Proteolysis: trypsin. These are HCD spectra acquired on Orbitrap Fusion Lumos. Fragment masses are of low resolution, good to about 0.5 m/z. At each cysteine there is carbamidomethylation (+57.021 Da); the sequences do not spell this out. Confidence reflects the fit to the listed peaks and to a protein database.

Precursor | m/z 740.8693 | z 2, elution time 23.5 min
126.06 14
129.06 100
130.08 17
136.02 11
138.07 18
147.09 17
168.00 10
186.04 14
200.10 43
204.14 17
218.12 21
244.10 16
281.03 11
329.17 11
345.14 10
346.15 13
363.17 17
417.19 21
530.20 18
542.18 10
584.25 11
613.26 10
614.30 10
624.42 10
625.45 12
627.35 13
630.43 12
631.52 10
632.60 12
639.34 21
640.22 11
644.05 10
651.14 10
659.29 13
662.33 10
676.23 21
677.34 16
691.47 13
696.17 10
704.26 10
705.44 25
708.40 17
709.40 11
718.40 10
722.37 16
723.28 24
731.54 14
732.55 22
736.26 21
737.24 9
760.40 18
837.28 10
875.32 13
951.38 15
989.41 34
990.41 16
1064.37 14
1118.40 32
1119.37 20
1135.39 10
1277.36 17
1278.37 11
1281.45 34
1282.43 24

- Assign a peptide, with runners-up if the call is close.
  1. AKYENDTEIAQAK: high

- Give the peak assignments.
  y1 at 147.09 | y2 at 218.12 | y4 at 417.19 | y5 at 530.20 | y6 at 659.29 | y7 at 760.40 | y8 at 875.32 | y9 at 989.41 | y10 at 1118.40 | y11 at 1281.45 | y12++ at 705.44 | b2 at 200.10 | b3 at 363.17 | b8 at 951.38 | b9 at 1064.37 | b10 at 1135.39 | y1-H2O at 129.06 | y3-NH3 at 329.17 | b3-H2O at 345.14 | b6-NH3 at 704.26 | y3 or b3-NH3 at 346.15 | Y immonium at 136.02 | y9 isotope at 990.41 | y10 isotope at 1119.37 | y11 isotope at 1282.43